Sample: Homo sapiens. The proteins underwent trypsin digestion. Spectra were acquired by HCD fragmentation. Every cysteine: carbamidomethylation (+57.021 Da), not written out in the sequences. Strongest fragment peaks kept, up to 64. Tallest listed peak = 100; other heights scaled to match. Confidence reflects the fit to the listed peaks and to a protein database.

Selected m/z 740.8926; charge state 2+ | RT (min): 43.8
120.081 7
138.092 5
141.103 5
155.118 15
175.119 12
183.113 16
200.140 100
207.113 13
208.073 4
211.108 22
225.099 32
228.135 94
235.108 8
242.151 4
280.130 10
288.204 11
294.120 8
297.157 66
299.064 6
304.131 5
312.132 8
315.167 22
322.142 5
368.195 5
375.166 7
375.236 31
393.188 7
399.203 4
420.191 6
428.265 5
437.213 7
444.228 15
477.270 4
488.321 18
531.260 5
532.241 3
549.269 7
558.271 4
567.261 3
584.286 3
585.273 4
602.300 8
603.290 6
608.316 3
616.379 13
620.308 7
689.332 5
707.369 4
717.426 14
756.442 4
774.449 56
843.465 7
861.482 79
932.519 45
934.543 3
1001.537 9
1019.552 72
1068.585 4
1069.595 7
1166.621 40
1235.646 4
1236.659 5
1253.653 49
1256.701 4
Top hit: NLSFSASGTQLSLR
Reliability: confident, 99%
Other possibilities: nothing close
Chemical formula: C63H105N19O22
Calculated mass: 1479.7682 Da
Intensity explained: 81%
Protein match: Ephrin type-A receptor 1 (EPHA1, P21709)
Organism: Homo sapiens
Observed mass: 1479.771 Da
Peak annotations: {"120.081": "imm. F", "175.119": "y1", "200.140": "a2", "207.113": "internal SF-CO", "211.108": "b2-NH3", "228.135": "b2", "235.108": "internal SF", "242.151": "internal QL", "288.204": "y2", "297.157": "b3-H2O", "304.131": "internal SFS-H2O", "315.167": "b3", "322.142": "internal SFS", "375.236": "y3", "444.228": "b4-H2O", "488.321": "y4", "531.260": "b5-H2O", "532.241": "b5-NH3", "549.269": "b5", "602.300": "b6-H2O", "616.379": "y5", "620.308": "b6", "689.332": "b7-H2O", "717.426": "y6", "756.442": "y7-H2O", "774.449": "y7", "843.465": "y8-H2O", "861.482": "y8", "932.519": "y9", "1001.537": "y10-H2O", "1019.552": "y10", "1166.621": "y11", "1235.646": "y12-H2O", "1236.659": "y12-H2O iso1", "1253.653": "y12"}